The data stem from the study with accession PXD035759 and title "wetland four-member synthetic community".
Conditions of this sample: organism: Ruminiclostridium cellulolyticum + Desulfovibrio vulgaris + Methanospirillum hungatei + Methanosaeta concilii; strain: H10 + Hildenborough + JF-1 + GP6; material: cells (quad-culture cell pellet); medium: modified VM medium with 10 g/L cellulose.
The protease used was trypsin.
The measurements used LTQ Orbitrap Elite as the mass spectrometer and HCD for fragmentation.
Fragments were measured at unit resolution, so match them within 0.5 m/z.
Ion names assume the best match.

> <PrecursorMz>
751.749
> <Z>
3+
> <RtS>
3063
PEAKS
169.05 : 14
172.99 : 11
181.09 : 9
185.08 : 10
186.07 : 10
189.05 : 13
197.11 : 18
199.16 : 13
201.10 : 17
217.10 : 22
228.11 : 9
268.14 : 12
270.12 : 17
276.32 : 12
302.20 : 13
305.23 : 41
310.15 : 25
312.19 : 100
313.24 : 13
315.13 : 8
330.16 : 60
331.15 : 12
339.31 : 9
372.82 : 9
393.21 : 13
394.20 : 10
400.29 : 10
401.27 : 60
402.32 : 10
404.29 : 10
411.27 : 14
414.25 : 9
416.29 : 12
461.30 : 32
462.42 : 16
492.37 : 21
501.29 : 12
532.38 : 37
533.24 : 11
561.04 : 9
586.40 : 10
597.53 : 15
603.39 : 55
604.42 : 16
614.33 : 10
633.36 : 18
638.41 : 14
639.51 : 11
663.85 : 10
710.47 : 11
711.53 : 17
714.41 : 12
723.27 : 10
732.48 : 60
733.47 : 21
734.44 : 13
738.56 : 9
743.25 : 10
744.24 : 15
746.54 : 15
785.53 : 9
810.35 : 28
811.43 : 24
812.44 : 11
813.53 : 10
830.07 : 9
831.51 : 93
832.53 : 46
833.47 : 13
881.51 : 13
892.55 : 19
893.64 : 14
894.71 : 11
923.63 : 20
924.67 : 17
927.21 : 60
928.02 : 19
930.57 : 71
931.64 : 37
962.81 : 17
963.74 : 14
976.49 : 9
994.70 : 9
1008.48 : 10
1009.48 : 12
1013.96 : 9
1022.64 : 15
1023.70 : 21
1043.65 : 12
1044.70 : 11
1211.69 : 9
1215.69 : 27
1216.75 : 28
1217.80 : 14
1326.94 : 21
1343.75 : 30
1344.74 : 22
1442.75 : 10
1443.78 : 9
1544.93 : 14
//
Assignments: y(3) at 305.23, y(4) at 404.29, y(5) at 461.30, y(6) at 532.38, y(7) at 603.39, y(8) at 732.48, y(9) at 831.51, y(9)(2+) at 416.29, y(10) at 930.57, y(11) at 1043.65, y(13) at 1215.69, y(14) at 1343.75, y(15) at 1442.75, y(19)(2+) at 927.21, y(20)(2+) at 962.81, b(2) at 217.10, b(3) at 330.16, b(4) at 401.27, b(7) at 710.47, y(7)-17 at 586.40, y(8)-18 at 714.41, b(2)-18 at 199.16, b(3)-18 at 312.19, b(9)-18 at 892.55, b(21)-18(2+) at 994.70, a(2) at 189.05, a(3) or y(7)(2+) at 302.20, b(4)+i at 402.32, y(6)+i at 533.24, y(7)+i at 604.42, y(8)+i at 733.47, y(9)+i at 832.53, b(9)-18+i at 893.64, y(10)+i at 931.64, y(14)+i at 1344.74, y(15)+i at 1443.78
Top candidate: DTIAPVLTVQGDIVVEAAGVGTK
Estimated confidence: 0.99
Could also be: none
Modifications: none; Elemental formula: C99H169N25O34; Calculated mass: 2252.2264 Da; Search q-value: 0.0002; Taxon: Ruminiclostridium cellulolyticum; Neutral mass: 2252.225 Da